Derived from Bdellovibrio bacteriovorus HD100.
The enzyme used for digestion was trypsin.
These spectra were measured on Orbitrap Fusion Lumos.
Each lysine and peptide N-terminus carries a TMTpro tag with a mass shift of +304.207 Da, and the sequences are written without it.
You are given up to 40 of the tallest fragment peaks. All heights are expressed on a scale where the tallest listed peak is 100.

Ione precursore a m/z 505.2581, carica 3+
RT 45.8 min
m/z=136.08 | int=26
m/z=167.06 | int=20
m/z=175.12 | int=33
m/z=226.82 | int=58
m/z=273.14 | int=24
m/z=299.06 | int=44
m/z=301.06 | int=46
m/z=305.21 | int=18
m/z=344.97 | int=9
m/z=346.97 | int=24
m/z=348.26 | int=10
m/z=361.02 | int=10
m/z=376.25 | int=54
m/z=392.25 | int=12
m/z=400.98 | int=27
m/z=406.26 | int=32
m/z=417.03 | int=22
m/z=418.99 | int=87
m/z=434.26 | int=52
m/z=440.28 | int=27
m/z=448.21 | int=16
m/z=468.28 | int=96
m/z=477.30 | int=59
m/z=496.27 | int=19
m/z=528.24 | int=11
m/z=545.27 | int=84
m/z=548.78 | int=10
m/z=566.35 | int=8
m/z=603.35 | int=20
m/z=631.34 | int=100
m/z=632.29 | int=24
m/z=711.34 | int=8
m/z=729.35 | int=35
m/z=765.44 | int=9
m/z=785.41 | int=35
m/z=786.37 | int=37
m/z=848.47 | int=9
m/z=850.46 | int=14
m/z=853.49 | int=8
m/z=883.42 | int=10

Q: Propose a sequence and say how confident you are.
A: YYPGPSPGSER
Est. probability: 99%

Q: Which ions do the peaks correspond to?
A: 136.08 -> Imm-Y | 175.12 -> y1+ | 273.14 -> y5++ | 305.21 -> cleaved tag | 440.28 -> a1+ | 448.21 -> y4+ | 468.28 -> b1+ | 528.24 -> y5-NH3+ | 545.27 -> y5+ | 603.35 -> a2+ | 631.34 -> b2+ | 711.34 -> y7-H2O+ | 729.35 -> y7+ | 785.41 -> b4+ | 786.37 -> y8+ | 883.42 -> y9+

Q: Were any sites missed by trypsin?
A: No site was missed.